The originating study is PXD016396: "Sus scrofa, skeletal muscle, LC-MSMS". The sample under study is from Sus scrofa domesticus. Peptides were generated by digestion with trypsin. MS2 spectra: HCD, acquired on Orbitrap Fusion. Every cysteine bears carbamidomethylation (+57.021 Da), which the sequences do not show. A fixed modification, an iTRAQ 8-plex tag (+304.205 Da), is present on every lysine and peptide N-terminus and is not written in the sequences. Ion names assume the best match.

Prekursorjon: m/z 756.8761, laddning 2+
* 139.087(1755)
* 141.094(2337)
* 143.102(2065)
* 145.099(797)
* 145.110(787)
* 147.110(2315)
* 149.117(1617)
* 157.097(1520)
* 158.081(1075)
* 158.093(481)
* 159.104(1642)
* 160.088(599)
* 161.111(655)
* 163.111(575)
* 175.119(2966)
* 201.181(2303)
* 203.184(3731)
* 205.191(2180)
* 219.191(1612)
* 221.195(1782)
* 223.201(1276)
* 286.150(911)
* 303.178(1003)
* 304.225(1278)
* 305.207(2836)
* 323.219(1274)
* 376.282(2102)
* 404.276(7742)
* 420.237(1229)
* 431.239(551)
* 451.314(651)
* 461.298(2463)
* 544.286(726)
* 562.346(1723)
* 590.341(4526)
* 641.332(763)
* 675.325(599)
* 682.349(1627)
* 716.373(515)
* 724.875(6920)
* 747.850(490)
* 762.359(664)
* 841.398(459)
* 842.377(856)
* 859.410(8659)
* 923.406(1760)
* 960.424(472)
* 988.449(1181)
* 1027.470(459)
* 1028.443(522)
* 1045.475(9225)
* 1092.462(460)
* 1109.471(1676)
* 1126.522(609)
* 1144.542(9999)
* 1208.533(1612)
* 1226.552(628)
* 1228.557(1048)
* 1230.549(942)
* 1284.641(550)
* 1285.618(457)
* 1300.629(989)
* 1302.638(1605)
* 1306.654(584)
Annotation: 175.119 -> y1 +R, 303.178 -> y2 +Q, 923.406 -> y8, 1109.471 -> y10 +GE, 404.276 -> b1 +V, 461.298 -> b2 +G, 590.341 -> b3 +E, 158.093 -> y1-NH3, 286.150 -> y2-NH3, 675.325 -> y6-CH4SO, 762.359 -> y7-CH4SO, 859.410 -> y8-CH4SO, 988.449 -> y9-CH4SO, 1045.475 -> y10-CH4SO, 1092.462 -> y10-NH3, 376.282 -> a1, 562.346 -> a3, 724.875 -> precursor-CH4SO++
Top hit: VGEPSM(+15.99)SAMQR, 0.50; alternatively VGEPSMSAM(+15.99)QR, 0.50
Observed mass: 1511.738 Da